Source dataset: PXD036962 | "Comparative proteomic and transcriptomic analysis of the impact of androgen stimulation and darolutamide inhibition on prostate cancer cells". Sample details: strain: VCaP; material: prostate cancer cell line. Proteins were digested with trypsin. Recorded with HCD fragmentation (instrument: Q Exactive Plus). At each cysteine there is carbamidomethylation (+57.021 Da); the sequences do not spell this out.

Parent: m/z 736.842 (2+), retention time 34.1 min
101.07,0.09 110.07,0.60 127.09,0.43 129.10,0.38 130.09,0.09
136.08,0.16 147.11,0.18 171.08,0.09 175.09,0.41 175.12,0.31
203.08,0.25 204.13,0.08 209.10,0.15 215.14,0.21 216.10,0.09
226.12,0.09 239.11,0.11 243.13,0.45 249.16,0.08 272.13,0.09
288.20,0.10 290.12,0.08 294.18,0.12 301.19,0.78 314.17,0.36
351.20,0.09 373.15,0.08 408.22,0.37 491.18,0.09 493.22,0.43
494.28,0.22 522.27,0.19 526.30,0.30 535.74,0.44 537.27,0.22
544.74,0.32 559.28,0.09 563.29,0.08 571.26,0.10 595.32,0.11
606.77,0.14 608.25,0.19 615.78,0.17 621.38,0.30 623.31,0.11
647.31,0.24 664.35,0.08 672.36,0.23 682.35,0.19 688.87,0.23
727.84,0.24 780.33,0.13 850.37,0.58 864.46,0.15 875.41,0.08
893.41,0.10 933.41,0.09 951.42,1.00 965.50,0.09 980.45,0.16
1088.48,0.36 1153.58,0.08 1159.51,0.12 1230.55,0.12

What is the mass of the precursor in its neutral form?
A neutral mass of 1471.669 Da follows from (m/z − 1.00728) × 2.

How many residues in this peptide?
It has 13 residues.

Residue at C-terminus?
Arginine, i.e. R.

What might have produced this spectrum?
LEAAHTLEDCASR
Reliability: almost certain
Other contenders: -

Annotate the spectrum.
110.07 is immonium H, 175.12 is y1, 209.10 is internal-AH, 215.14 is a2, 239.11 is internal-HT, 243.13 is b2, 314.17 is b3, 493.22 is y4, 494.28 is a5, 522.27 is b5, 535.74 is y9-H2O++, 544.74 is y9++, 571.26 is y10-H2O++, 595.32 is a6, 606.77 is y11-H2O++, 608.25 is y5, 615.78 is y11++, 623.31 is b6, 727.84 is prec-H2O++, 850.37 is y7, 933.41 is y8-H2O, 951.42 is y8, 1088.48 is y9, 1159.51 is y10, 1230.55 is y11

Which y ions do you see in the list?
y1, y4, y5, y7, y8, y9, y10 and y11.

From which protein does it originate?
Kinesin light chain 2 (KLC2, Q9H0B6), residues 465 to 477.

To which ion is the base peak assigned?
The ion observed at m/z 951.42 is y8. It represents the last 8 residues (TLEDCASR), charge 1+.

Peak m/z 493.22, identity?
m/z 493.22 is identified as y4, representing the last 4 residues (CASR), charge 1+.